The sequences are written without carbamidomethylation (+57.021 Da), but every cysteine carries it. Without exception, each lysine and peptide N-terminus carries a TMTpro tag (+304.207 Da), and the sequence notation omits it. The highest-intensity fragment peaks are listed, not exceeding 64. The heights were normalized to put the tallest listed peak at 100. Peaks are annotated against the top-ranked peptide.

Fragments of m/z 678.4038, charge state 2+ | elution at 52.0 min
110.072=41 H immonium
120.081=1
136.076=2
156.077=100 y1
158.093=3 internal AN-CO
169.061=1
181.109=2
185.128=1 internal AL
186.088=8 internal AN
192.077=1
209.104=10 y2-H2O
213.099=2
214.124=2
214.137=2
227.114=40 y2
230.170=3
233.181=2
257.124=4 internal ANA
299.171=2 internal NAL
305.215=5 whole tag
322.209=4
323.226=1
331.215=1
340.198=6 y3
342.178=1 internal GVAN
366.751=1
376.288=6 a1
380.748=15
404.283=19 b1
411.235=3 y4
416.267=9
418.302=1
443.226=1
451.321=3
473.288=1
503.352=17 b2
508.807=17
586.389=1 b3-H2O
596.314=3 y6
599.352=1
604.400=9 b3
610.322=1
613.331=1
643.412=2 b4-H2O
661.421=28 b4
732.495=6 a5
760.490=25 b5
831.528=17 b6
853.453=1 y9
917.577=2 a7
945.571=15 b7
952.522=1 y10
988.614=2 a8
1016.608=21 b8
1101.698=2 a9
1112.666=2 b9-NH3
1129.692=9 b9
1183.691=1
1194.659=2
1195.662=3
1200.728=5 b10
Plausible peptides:
1) VVTGVANALAH (very high, 99%)
Molecular formula: C54[13C]7H103N15[15N]2O17
Theoretical neutral mass: 1354.7893 Da
Precursor error: +2.7 ppm
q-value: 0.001
Specificity: one end was not made by the enzyme

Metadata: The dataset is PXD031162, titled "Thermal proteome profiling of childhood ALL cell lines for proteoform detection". The sample analysed here came from Homo sapiens. Recorded for this sample: material: cells; health: childhood B cell precursor acute lymphoblastic leukemia; extract: soluble protein after heat treatment; fraction: 55. The proteins were cleaved with trypsin. MS/MS on Q Exactive HF, fragmentation by HCD.